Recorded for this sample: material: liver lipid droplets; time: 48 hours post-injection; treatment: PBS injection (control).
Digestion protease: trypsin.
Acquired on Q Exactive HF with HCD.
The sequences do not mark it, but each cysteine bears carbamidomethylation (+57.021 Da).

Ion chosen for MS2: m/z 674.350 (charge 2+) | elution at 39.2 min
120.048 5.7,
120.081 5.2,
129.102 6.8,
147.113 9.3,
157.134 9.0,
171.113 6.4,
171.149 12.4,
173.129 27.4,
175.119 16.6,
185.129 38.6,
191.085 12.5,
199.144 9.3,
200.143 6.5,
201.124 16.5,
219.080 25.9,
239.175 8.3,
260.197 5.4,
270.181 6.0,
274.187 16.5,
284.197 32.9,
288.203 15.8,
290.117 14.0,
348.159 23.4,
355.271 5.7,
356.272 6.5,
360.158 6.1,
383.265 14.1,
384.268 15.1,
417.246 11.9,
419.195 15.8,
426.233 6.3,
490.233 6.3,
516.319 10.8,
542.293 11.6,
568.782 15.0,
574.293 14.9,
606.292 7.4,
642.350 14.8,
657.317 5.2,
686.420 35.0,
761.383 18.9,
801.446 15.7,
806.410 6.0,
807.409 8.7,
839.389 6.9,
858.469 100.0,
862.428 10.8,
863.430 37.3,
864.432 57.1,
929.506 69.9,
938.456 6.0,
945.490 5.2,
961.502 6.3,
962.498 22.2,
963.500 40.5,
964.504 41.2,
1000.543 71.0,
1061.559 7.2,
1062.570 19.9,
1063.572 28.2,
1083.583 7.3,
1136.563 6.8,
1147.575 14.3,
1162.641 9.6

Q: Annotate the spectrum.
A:
171.113  int(GL)
173.129  a2
175.119  y1
191.085  int(M(+15.99)A-CO)
201.124  b2
219.080  int(M(+15.99)A)
270.181  int(GLV)
288.203  y2
290.117  int(M(+15.99)AA)
348.159  b3
417.246  y3
419.195  b4
426.233  b5-CH4SO
490.233  b5
516.319  y4
542.293  y11-CH4SO++
574.293  y11++
642.350  parent-CH4SO++
686.420  y6
801.446  y7
858.469  y8
929.506  y9
1000.543  y10
1083.583  y11-CH4SO
1147.575  y11

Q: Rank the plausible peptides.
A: SLM(+15.99)AAGDGLVELR
Confidence: 99%

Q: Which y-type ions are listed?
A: y1, y2, y3, y4, y6, y7, y8, y9, y10 and y11.

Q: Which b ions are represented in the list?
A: b2, b3, b4 and b5.

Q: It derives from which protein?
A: Prohibitin (F2P81_015351, A0A6A4SPQ5), residues 293 to 305; the same sequence is also encoded elsewhere (other genes: 1).